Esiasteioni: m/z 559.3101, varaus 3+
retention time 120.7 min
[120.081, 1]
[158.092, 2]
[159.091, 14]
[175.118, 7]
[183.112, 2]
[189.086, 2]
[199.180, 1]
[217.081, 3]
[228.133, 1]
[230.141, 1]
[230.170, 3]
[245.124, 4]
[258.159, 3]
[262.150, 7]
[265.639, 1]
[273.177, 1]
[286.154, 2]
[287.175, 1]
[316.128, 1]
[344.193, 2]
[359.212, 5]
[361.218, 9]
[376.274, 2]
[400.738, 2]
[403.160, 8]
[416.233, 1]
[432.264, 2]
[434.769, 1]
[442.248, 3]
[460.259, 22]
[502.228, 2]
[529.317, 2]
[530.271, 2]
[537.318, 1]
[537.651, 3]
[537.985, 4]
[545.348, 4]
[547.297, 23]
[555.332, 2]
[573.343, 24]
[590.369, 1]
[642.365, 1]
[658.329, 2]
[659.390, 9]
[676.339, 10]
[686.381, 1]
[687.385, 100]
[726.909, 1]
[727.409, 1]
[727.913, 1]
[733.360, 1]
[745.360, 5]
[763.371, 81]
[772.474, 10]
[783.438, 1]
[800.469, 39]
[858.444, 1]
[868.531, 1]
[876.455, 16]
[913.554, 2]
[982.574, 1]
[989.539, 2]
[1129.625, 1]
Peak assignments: 158.092 y1-NH3 | 159.091 imm. W | 175.118 y1 | 189.086 internal SE-CO | 217.081 internal SE | 228.133 internal LN | 230.170 tag ion | 245.124 y2-NH3 | 258.159 internal WV-CO | 262.150 y2 | 265.639 y4-NH3++ | 286.154 internal WV | 316.128 internal EW | 344.193 y3-NH3 | 359.212 b1 | 361.218 y3 | 403.160 internal SEW | 432.264 a2 | 442.248 b2-H2O | 460.259 b2 | 502.228 internal SEWV | 530.271 y4-NH3 | 545.348 a3 | 547.297 y4 | 555.332 b3-H2O | 573.343 b3 | 658.329 y5-H2O | 659.390 a4 | 676.339 y5 | 687.385 b4 | 745.360 y6-H2O | 763.371 y6 | 772.474 a5 | 783.438 b5-NH3 | 800.469 b5 | 858.444 y7-H2O | 876.455 y7 | 913.554 b6 | 982.574 b7-H2O | 989.539 y8 | 1129.625 b8
Suggested sequence: [TMT6plex]-ETLNLISEWVSR, probability 99%
Modified residues: a TMT 6/10/11-plex tag on the N-terminus
Precursor mass error: -3.5 ppm
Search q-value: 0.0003
Taxon: Drosophila melanogaster

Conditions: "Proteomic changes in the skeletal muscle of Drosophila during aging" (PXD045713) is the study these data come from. The sample derives from Drosophila melanogaster. The sample: run type: fraction series; strain: w1118; material: thorax (skeletal muscle), male; mixed conditions: age 1 week and 8 weeks; fraction: 4. Proteolysis: trypsin. Tandem mass spectra were obtained on Orbitrap Fusion by means of HCD fragmentation.